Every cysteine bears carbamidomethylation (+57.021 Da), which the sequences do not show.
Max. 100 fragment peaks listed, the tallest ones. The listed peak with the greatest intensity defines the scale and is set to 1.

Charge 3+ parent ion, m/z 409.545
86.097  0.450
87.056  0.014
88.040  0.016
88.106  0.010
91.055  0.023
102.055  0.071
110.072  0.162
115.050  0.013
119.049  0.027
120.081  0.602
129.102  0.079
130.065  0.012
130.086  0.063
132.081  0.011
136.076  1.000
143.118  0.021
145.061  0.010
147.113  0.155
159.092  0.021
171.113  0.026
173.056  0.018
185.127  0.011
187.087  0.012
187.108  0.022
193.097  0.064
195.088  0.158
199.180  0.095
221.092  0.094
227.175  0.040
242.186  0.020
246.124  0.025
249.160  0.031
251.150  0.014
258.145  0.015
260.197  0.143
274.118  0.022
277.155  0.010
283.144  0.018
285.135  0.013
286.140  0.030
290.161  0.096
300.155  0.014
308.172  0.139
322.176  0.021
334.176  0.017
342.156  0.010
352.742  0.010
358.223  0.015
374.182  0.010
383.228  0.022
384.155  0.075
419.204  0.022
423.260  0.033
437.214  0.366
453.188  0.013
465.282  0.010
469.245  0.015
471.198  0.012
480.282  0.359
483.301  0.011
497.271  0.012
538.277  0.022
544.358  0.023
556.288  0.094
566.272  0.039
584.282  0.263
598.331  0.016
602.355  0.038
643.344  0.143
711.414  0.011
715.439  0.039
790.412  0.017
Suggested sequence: HGLEFYGYIK
Confidence: confident
Mods: none | Calculated mass: 1225.6132 Da | Intensity explained: 86% | Protein match: Protein arginine N-methyltransferase 3 (PRMT3, O60678) | Residues: 82-91 | Organism: Homo sapiens | Residues whose order the peaks leave open: H1-G2
Matched peaks: 136.076 (imm. Y) | 120.081 (imm. F) | 86.097 (imm. L/I) | 437.214 (b4) | 480.282 (y4) | 584.282 (b5) | 110.072 (imm. H) | 195.088 (b2) | 147.113 (y1) | 643.344 (y5) | 260.197 (y2) | 308.172 (b3) | 290.161 (b3-H2O) | 221.092 (int. YG) | 556.288 (a5) | 129.102 (y1-H2O) | 384.155 (int. YGY) | 102.055 (imm. E) | 193.097 (int. YG-CO) | 130.086 (y1-NH3) | 566.272 (b5-H2O) | 423.260 (y3) | 249.160 (int. YI-CO) | 171.113 (int. GL) | 419.204 (b4-H2O) | 143.118 (int. GL-CO) | 322.176 (y5++) | 242.186 (y2-H2O) | 790.412 (y6) | 334.176 (int. GYI) | 300.155 (int. GLE) | 277.155 (int. YI)

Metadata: Organism: Homo sapiens. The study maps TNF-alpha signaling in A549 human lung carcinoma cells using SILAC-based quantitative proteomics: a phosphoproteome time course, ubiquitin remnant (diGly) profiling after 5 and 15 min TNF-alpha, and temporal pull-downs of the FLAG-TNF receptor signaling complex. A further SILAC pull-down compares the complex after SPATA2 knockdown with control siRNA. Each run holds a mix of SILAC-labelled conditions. Peptides were produced with trypsin as the protease. Fragmentation by HCD.